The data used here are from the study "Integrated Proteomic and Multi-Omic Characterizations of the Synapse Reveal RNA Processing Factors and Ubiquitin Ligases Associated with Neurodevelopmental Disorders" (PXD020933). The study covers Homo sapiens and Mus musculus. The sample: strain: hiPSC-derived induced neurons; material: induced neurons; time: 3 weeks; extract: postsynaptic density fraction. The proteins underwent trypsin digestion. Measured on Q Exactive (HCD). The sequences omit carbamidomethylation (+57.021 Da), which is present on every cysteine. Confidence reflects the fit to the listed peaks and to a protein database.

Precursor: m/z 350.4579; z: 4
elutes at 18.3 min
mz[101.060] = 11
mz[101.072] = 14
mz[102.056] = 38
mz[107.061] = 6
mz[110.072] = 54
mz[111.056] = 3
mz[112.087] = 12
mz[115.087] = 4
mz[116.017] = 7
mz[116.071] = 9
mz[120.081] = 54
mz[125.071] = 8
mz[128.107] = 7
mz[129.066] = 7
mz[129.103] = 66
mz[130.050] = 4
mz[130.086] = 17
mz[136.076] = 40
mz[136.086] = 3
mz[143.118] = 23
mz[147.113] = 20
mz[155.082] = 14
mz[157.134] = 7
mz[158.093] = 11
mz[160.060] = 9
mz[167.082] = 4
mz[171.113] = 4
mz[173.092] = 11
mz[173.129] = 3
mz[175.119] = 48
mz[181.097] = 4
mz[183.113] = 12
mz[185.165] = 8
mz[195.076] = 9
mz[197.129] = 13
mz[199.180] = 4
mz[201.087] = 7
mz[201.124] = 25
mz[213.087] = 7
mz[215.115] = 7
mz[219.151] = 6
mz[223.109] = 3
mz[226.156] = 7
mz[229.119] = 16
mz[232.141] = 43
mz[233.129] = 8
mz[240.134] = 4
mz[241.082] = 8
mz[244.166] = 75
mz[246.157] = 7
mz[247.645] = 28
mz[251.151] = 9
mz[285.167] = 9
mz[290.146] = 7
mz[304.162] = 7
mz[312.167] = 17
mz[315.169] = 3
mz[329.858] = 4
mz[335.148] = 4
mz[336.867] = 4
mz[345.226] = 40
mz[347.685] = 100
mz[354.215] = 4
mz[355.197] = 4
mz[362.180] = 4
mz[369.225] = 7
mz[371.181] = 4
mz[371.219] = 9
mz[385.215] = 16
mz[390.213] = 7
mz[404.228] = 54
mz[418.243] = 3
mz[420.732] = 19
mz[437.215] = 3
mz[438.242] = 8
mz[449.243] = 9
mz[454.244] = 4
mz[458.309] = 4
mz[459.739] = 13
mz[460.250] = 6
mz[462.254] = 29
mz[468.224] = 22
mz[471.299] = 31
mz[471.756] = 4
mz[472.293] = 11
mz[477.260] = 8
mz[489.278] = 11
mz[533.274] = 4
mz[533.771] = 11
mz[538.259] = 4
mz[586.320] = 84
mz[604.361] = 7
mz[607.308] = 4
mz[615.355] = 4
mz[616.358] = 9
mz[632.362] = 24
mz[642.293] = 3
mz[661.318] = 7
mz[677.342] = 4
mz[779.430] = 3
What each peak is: 175.119 y1 +R, 232.141 y2 +G, 345.226 y3 +L, 458.309 y4 +L, 285.167 b3 +GRA, 632.362 b6 +PLH, 385.215 b7^2 +H, 420.732 b8^2 +A, 158.093 y1-NH3, 215.115 y2-NH3, 462.254 b9-H2O^2, 110.072 imm H, 112.087 imm R-NH3
Call: GRAPLHHATLLGR (0.99)
Chemical formula: C61H103N23O15
Calculated monoisotopic mass: 1397.8004 Da
Precursor mass error: +1.5 ppm
Bonds covered: 8 of 12
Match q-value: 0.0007
Measured neutral mass: 1397.802 Da
Stretches of unproven order: G1-A3, P4-H6